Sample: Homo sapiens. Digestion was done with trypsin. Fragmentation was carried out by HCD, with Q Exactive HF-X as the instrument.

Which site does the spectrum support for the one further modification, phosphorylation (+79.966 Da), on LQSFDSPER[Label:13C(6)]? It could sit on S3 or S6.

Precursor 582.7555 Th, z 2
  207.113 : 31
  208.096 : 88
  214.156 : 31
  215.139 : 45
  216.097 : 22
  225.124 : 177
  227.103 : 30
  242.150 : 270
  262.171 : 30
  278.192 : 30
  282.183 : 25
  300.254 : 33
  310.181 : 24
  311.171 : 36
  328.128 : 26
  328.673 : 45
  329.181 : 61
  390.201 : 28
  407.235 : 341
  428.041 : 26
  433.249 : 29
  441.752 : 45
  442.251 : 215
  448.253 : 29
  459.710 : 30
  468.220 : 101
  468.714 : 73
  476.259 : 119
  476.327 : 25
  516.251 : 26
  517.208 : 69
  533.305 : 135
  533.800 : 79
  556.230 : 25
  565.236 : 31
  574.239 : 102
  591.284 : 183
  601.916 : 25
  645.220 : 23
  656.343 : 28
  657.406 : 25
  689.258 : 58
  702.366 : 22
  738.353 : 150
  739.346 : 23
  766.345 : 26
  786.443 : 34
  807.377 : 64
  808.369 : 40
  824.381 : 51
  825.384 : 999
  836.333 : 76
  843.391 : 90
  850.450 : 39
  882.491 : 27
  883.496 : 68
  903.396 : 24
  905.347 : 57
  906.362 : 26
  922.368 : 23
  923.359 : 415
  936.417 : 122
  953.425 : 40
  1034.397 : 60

The site is S6: LQSFDS[Phospho]PER[Label:13C(6)]. b3 at 329.181, y5 at 689.258 and y6 at 836.333 can be explained by S6 but not by S3.

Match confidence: 0.99
Fragment assignments:
310.181 → y2
407.235 → y3
574.239 → y4
689.258 → y5
836.333 → y6
923.359 → y7
242.150 → b2
329.181 → b3
476.259 → b4
591.284 → b5
390.201 → y3-NH3
556.230 → y4-H2O
738.353 → y6-H3PO4
825.384 → y7-H3PO4
905.347 → y7-H2O
953.425 → y8-H3PO4
1034.397 → y8-NH3
517.208 → y8-H2O^2+
225.124 → b2-NH3
311.171 → b3-H2O
214.156 → a2
448.253 → a4
216.097 → int(QS)
227.103 → int(PE)